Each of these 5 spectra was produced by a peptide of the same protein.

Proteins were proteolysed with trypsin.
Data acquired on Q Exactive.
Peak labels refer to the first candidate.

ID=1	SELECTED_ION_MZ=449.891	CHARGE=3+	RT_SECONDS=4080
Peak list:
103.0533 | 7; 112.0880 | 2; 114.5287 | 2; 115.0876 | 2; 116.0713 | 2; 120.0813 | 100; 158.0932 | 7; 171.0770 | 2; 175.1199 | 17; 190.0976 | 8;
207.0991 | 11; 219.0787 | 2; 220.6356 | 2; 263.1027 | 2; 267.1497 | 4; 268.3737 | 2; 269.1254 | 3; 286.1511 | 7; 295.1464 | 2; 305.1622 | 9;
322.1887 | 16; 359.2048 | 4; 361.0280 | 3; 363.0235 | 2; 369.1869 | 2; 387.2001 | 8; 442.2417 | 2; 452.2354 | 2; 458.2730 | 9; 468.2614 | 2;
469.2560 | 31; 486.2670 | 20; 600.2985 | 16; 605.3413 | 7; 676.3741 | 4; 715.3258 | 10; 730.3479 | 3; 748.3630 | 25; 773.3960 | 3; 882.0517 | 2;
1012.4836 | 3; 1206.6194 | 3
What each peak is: 175.12 y1 +R, 322.19 y2 +F, 469.26 y3 +F, 600.30 y4 +M, 715.33 y5 +D, 286.15 b2 +ER, 387.20 b3 +T, 486.27 b4 +V, 748.36 b6 +FD, 158.09 y1-NH3, 305.16 y2-NH3, 452.24 y3-NH3, 269.13 b2-NH3, 369.19 b3-H2O, 468.26 b4-H2O, 730.35 b6-H2O, 359.20 a3, 458.27 a4, 263.10 internal FD, 267.15 internal FF-CO, 295.15 internal FF, 112.09 imm R-NH3, 120.08 imm F
Suggested sequence: ERTVFDMFFR (confident, 99%)

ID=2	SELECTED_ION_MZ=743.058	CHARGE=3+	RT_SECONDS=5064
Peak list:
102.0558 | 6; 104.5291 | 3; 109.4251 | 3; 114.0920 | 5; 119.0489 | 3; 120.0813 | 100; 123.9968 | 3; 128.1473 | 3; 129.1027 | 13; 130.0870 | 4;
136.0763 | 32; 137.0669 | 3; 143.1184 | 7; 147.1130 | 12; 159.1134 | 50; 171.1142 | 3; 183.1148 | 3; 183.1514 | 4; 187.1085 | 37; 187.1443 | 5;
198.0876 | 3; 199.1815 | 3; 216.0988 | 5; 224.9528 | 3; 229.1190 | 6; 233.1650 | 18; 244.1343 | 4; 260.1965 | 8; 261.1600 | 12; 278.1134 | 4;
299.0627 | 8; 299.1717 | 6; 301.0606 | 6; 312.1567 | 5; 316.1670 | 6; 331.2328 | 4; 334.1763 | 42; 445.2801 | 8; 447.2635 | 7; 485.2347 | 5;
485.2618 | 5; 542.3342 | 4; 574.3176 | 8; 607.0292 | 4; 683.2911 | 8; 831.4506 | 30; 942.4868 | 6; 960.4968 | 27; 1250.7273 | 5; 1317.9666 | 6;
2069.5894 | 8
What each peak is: 147.11 y1 +K, 260.20 y2 +I, 331.23 y3 +A, 445.28 y4 +N, 574.32 y5 +E, 831.45 y8 +SGI, 960.50 y9 +E, 187.11 b2 +SV, 334.18 b3 +F, 447.26 b4 +L, 129.10 y1-H2O, 130.09 y1-NH3, 942.49 y9-H2O, 316.17 b3-H2O, 542.33 b5-H2O, 159.11 a2, 143.12 internal GI-CO, 171.11 internal GI, 198.09 internal NT-H2O, 216.10 internal NT, 229.12 internal ID, 233.17 internal FL-CO, 261.16 internal FL, 278.11 internal YN, 299.17 internal NAI, 102.06 imm E, 120.08 imm F, 136.08 imm Y
Suggested sequence: SVFLIDTYNTLESGIENAIK (confident, 99%)

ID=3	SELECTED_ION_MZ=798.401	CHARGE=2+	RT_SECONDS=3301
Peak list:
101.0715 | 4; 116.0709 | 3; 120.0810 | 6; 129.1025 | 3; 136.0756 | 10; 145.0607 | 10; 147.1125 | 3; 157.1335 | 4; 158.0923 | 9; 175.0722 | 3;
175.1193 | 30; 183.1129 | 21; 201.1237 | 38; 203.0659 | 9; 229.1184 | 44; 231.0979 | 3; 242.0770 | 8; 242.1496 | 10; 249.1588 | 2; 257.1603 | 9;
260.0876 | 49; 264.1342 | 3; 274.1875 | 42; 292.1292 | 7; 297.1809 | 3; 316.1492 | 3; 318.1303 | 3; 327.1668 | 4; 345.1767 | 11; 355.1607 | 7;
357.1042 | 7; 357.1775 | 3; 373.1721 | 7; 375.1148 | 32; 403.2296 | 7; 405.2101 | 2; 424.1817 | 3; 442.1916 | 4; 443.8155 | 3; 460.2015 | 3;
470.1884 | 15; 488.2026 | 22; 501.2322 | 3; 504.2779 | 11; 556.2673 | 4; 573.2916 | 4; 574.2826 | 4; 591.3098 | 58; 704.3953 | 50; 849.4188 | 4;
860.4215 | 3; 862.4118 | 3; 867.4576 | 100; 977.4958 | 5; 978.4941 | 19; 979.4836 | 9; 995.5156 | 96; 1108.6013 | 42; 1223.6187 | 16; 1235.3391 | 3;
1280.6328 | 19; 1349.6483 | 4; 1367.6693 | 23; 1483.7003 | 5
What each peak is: 175.12 y1 +R, 274.19 y2 +V, 403.23 y3 +E, 504.28 y4 +T, 591.31 y5 +S, 704.40 y6 +L, 867.46 y7 +Y, 995.52 y8 +Q, 1108.60 y9 +I, 1223.62 y10 +D, 1367.67 y12 +SG, 229.12 b2 +LD, 316.15 b3 +S, 373.17 b4 +G, 488.20 b5 +D, 158.09 y1-NH3, 257.16 y2-NH3, 574.28 y5-NH3, 978.49 y8-NH3, 355.16 b4-H2O, 470.19 b5-H2O, 201.12 a2, 345.18 a4, 460.20 a5, 145.06 internal SG, 175.07 internal DS-CO, 203.07 internal DS, 231.10 internal TE, 242.08 internal DSG-H2O, 242.15 internal IQ, 260.09 internal DSG, 264.13 internal QY-CO, 292.13 internal QY, 318.13 internal STE, 357.18 internal DIQ, 375.11 internal DSGD, 405.21 internal IQY, 101.07 imm Q, 136.08 imm Y
Suggested sequence: LDSGDIQYLSTEVR (confident, 99%)

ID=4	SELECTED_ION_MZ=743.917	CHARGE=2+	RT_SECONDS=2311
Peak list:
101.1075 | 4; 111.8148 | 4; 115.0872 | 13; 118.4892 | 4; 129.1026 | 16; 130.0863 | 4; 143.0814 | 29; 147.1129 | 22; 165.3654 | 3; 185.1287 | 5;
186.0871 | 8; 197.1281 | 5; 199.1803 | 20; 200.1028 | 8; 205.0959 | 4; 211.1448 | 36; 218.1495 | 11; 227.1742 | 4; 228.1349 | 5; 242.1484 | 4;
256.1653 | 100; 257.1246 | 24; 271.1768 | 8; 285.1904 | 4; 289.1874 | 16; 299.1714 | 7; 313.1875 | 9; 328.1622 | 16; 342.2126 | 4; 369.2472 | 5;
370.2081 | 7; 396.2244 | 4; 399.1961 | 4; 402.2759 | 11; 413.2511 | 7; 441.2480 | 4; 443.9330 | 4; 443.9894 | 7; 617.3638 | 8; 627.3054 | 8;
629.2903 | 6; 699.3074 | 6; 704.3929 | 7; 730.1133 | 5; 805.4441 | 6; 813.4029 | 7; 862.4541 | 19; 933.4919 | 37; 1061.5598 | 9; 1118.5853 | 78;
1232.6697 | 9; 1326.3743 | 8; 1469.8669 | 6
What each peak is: 147.11 y1 +K, 218.15 y2 +A, 289.19 y3 +A, 402.28 y4 +L, 617.36 y6 +NT, 704.39 y7 +S, 805.44 y8 +T, 862.45 y9 +G, 933.49 y10 +A, 1061.56 y12 +GA, 1118.59 y13 +G, 143.08 b2 +AA, 256.17 b3 +I, 369.25 b4 +I, 129.10 y1-H2O, 130.09 y1-NH3, 271.18 y3-H2O, 115.09 a2, 185.13 internal AI, 186.09 internal GGA, 199.18 internal II-CO, 200.10 internal GAA, 227.17 internal II, 228.13 internal IGG, 257.12 internal GGAA, 299.17 internal IGGA, 101.11 imm K
Suggested sequence: AAIIGGAAGTSNTLAAK (confident, 99%)

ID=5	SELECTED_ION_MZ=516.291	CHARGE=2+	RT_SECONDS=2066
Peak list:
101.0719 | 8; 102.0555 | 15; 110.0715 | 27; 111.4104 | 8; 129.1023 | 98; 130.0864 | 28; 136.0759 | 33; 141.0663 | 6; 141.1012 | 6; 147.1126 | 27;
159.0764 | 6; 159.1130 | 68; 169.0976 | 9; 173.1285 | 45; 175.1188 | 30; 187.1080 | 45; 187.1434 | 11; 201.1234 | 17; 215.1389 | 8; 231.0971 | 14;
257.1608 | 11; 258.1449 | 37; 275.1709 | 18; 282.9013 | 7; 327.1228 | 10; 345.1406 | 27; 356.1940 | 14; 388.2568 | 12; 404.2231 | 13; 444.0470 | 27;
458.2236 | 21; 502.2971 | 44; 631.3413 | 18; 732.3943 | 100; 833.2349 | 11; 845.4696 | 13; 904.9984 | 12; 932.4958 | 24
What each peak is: 147.11 y1 +K, 275.17 y2 +Q, 388.26 y3 +L, 502.30 y4 +N, 631.34 y5 +E, 732.39 y6 +T, 845.47 y7 +L, 932.50 y8 +S, 187.11 b2 +VS, 129.10 y1-H2O, 130.09 y1-NH3, 257.16 y2-H2O, 258.14 y2-NH3, 169.10 b2-H2O, 159.11 a2, 173.13 internal SL-CO, 187.14 internal LT-CO, 201.12 internal SL, 215.14 internal LT, 231.10 internal TE, 345.14 internal TEN, 356.19 internal NLQ, 458.22 internal LTEN, 101.07 imm Q, 102.06 imm E
Suggested sequence: VSLTENLQK (confident, 99%)

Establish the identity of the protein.
Nicotinate phosphoribosyltransferase (pncB, A0A0B7H075, Treponema phagedenis).

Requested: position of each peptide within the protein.
ERTVFDMFFR (26-35), AAIIGGAAGTSNTLAAK (170-186), SVFLIDTYNTLESGIENAIK (222-241), LDSGDIQYLSTEVR (257-270), VSLTENLQK (454-462).

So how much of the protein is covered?
70 of 476 residues covered (15%).